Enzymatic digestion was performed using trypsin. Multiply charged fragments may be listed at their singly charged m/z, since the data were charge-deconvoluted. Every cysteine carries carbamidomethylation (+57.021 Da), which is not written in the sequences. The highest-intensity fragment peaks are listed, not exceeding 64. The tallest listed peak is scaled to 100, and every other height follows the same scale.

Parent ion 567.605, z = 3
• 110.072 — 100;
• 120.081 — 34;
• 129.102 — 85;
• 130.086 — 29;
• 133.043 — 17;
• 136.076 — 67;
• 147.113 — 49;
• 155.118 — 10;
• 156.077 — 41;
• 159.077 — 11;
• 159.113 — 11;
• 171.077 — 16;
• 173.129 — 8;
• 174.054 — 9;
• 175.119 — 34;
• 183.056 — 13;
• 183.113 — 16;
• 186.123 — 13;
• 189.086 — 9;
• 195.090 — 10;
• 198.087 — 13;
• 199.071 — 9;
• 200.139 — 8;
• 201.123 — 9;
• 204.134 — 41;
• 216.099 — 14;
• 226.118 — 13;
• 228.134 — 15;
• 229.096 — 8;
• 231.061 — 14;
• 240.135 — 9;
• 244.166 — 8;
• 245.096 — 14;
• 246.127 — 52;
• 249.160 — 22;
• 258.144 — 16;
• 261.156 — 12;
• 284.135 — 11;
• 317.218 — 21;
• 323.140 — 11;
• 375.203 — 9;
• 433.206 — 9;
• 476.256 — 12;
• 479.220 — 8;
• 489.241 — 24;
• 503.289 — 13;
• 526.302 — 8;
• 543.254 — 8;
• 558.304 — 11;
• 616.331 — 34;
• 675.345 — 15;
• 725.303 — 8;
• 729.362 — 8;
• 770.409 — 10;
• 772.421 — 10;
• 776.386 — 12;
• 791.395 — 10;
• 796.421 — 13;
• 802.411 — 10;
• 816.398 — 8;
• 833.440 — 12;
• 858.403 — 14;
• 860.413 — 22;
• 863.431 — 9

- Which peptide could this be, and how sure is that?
  INMDHNLSTSVNNNK (0.99)

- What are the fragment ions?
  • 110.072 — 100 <H immonium>;
• 120.081 — 34 <?>;
• 129.102 — 85 <y1-H2O>;
• 130.086 — 29 <y1-NH3>;
• 133.043 — 17 <?>;
• 136.076 — 67 <?>;
• 147.113 — 49 <y1>;
• 155.118 — 10 <?>;
• 156.077 — 41 <?>;
• 159.077 — 11 <?>;
• 159.113 — 11 <?>;
• 171.077 — 16 <?>;
• 173.129 — 8 <?>;
• 174.054 — 9 <?>;
• 175.119 — 34 <?>;
• 183.056 — 13 <?>;
• 183.113 — 16 <?>;
• 186.123 — 13 <?>;
• 189.086 — 9 <?>;
• 195.090 — 10 <?>;
• 198.087 — 13 <?>;
• 199.071 — 9 <?>;
• 200.139 — 8 <a2>;
• 201.123 — 9 <?>;
• 204.134 — 41 <?>;
• 216.099 — 14 <?>;
• 226.118 — 13 <?>;
• 228.134 — 15 <b2>;
• 229.096 — 8 <?>;
• 231.061 — 14 <?>;
• 240.135 — 9 <?>;
• 244.166 — 8 <?>;
• 245.096 — 14 <?>;
• 246.127 — 52 <?>;
• 249.160 — 22 <?>;
• 258.144 — 16 <?>;
• 261.156 — 12 <y2>;
• 284.135 — 11 <?>;
• 317.218 — 21 <?>;
• 323.140 — 11 <?>;
• 375.203 — 9 <?>;
• 433.206 — 9 <?>;
• 476.256 — 12 <?>;
• 479.220 — 8 <?>;
• 489.241 — 24 <y4>;
• 503.289 — 13 <?>;
• 526.302 — 8 <?>;
• 543.254 — 8 <?>;
• 558.304 — 11 <?>;
• 616.331 — 34 <?>;
• 675.345 — 15 <y6>;
• 725.303 — 8 <b6>;
• 729.362 — 8 <?>;
• 770.409 — 10 <?>;
• 772.421 — 10 <?>;
• 776.386 — 12 <y7>;
• 791.395 — 10 <?>;
• 796.421 — 13 <?>;
• 802.411 — 10 <?>;
• 816.398 — 8 <?>;
• 833.440 — 12 <?>;
• 858.403 — 14 <?>;
• 860.413 — 22 <?>;
• 863.431 — 9 <?>

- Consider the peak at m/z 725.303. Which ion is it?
  At m/z 725.303 the ion is b6, which denotes the first 6 residues (INMDHN), charge 1+.